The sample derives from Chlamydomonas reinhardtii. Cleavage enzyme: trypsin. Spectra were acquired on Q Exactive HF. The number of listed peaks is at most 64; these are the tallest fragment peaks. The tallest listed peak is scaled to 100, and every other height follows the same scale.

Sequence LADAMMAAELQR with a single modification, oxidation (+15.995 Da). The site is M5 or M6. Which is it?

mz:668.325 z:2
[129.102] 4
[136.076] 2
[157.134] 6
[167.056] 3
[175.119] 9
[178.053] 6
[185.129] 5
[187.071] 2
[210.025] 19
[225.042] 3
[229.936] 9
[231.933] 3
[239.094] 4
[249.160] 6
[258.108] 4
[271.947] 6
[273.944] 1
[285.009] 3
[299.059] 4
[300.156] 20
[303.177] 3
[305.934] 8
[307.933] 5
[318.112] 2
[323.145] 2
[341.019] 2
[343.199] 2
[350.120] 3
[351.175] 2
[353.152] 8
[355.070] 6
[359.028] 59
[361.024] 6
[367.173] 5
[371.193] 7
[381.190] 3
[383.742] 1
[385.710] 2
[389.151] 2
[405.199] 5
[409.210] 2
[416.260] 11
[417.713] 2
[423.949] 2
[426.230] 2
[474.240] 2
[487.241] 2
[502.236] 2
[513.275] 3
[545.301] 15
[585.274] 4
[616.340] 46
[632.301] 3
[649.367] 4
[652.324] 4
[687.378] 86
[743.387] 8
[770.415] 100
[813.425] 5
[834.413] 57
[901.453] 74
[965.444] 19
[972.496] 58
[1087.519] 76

y7++ at 417.713, b5 at 502.236 and y7 at 834.413 can be explained by M6 but not by M5. Site = M6; peptide = LADAMM[Oxidation]AAELQR.

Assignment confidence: very strong, 99%
Peak labels:
157.134 a2
175.119 y1
185.129 b2
258.108 int(ADA)
300.156 b3
303.177 y2
318.112 int(DAM)
343.199 a4
350.120 int(AMM[Oxidation])
371.193 b4
385.710 y7-CH4SO++
389.151 int(ADAM)
416.260 y3
417.713 y7++
474.240 a5
502.236 b5
545.301 y4
585.274 b6-CH4SO
616.340 y5
687.378 y6
770.415 y7-CH4SO
834.413 y7
901.453 y8-CH4SO
965.444 y8
972.496 y9-CH4SO
1087.519 y10-CH4SO